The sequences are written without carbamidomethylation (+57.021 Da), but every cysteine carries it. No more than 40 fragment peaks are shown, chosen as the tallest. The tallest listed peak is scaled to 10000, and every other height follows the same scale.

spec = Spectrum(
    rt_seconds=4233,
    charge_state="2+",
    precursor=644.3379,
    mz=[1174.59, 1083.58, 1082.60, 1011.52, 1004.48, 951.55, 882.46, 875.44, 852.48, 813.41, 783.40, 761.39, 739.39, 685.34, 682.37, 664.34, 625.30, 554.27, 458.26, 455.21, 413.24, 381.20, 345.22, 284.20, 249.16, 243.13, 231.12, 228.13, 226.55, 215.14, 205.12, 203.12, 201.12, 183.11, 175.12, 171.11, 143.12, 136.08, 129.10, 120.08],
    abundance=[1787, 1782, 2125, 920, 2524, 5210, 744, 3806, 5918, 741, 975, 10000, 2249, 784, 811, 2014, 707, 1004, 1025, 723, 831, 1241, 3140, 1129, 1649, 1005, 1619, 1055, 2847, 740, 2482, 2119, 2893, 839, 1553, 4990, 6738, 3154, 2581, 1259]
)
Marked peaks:
175.12,y1+
345.22,y3+
664.34,y6+
761.39,y7+
381.20,y7++
875.44,y8+
1004.48,y9+
1174.59,y11+
171.11,b2+
284.20,b3+
413.24,b4+
143.12,a2+
215.14,int(LE-CO)
243.13,int(LE)
120.08,immonium F
Putative peptide: IGLENPGFDGLR, probability 99%
Molecular formula: C57H90N16O18
Mass error: -0.5 ppm
Intensity explained: 48%
Cleavages seen: 8 of 11
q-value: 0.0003
Organism: Fervidobacterium changbaicum

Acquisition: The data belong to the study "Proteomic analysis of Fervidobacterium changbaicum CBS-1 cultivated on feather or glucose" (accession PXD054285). The sample analysed here came from Fervidobacterium changbaicum. Recorded for this sample: strain: CBS-1; genome: CP026721. The proteins were cleaved with trypsin. MS used: Orbitrap Exploris 480.